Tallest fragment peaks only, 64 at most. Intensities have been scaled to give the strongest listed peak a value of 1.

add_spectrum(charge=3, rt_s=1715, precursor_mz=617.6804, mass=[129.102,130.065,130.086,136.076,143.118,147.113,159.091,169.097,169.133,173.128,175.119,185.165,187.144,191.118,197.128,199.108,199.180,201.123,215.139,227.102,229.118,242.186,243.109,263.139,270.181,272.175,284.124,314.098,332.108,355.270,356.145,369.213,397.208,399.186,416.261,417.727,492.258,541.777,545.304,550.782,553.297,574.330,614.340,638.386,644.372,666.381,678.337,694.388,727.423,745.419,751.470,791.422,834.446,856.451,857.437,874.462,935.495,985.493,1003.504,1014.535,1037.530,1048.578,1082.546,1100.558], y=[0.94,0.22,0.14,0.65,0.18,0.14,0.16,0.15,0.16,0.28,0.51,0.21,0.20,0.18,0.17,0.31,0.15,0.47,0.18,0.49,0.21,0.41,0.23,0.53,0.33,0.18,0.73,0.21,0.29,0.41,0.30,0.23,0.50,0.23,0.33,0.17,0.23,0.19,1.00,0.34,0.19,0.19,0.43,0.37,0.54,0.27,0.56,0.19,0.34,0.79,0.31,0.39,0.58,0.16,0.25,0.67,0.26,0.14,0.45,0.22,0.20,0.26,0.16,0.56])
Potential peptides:
* IKIPADLPEETVEQIR, 99%
Bond coverage: 11 of 15
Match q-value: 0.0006
Source protein: D-alanine--D-alanine ligase (ddl, A3DGS7)
Residues: 280-295
Order taken from the database: I1-K2, P4-D6, Q14-I15
Matched peaks: {"169.133": "b_3-H2O++", "175.119": "y_1", "242.186": "b_2", "284.124": "int. PAD", "355.270": "b_3", "356.145": "int. PEE", "397.208": "int. IPAD", "416.261": "y_3", "541.777": "y_9-H2O++", "545.304": "y_4", "550.782": "y_9++", "638.386": "b_6", "644.372": "y_5", "745.419": "y_6", "751.470": "b_7", "856.451": "y_7-H2O", "857.437": "y_7-NH3", "874.462": "y_7", "985.493": "y_8-H2O", "1003.504": "y_8", "1082.546": "y_9-H2O", "1100.558": "y_9"}

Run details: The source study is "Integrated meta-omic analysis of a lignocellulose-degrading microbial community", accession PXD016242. Experimental condition: organism: SEM1b microbial consortium (Ruminiclostridium thermocellum, Coprothermobacter proteolyticus, Methanothermobacter thermautotrophicus and others); material: cells from culture; medium: spruce cellulose medium; time: 13 h. The digest was prepared with trypsin. Instrument and fragmentation method: Q Exactive, HCD.